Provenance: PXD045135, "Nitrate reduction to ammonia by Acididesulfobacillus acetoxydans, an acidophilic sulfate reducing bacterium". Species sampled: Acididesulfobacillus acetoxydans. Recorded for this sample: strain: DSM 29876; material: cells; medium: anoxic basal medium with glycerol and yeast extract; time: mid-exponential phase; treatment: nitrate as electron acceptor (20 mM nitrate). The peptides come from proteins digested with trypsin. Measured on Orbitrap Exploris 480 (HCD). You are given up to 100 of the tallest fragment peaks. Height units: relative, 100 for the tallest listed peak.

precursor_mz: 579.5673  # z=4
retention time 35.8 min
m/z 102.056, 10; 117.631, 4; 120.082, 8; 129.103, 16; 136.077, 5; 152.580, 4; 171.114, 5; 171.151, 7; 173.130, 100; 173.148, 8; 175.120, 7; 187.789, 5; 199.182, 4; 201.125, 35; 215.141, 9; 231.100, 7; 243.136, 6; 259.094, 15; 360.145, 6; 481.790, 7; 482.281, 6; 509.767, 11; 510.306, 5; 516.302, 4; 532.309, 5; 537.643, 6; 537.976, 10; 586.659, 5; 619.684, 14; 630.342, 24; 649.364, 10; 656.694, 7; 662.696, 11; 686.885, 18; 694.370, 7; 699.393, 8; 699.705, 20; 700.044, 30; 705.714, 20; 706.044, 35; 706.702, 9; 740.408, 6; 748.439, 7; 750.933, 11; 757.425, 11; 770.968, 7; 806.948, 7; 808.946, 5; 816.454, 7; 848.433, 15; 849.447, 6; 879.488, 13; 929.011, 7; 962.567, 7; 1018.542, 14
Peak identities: 360.145 y(3); 848.433 y(7); 1018.542 y(9); 509.767 y(9)^2+; 630.342 y(12)^2+; 686.885 y(13)^2+; 750.933 y(14)^2+; 879.488 y(16)^2+; 586.659 y(16)^3+; 929.011 y(17)^2+; 619.684 y(17)^3+; 662.696 y(18)^3+; 705.714 y(19)^3+; 201.125 b(2); 649.364 b(12)^2+; 173.130 a(2); 171.114 int LG; 215.141 int LE-CO; 231.100 int EE-CO; 243.136 int LE; 259.094 int EE; 102.056 E immonium; 120.082 F immonium; 706.044 y(19)^3+ isotope
First choice: SLEEVEQKLGALGLGFRKPED, 99%
Mods: none; Formula: C102H167N27O34; Calculated monoisotopic mass: 2314.2169 Da; Precursor mass error: +10.0 ppm; Share of listed intensity explained: 62%; Cleavages seen: 10 of 20; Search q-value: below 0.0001; Species: Acididesulfobacillus acetoxydans; Measured neutral mass: 2314.240 Da; Order not fixed by the main ion series: S1-L2, E6-Q7, G10-L12, G13-L14, G15-K18, P19-D21